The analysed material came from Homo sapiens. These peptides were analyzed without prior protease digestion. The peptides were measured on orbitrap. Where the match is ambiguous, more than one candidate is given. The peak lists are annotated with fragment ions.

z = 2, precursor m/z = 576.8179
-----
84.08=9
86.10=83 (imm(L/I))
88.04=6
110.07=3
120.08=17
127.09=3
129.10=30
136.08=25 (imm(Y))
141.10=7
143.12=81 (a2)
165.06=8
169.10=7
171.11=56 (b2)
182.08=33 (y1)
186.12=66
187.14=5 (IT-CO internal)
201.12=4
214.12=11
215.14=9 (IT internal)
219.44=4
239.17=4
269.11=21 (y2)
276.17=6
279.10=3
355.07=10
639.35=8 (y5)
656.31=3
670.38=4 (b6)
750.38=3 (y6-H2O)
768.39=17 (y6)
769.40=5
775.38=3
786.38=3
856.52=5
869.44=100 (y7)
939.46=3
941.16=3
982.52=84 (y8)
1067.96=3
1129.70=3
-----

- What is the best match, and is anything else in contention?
  AVITERLTSY (prob. 0.99)

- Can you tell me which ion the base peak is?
  m/z 869.44 corresponds to y7, i.e. the last 7 residues (TERLTSY), charge 1+.

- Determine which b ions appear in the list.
  b2 and b6.

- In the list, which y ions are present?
  y1, y2, y5, y6, y7 and y8.

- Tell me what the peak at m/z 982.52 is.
  The signal at m/z 982.52 is annotated y8: the last 8 residues (ITERLTSY), charge 1+.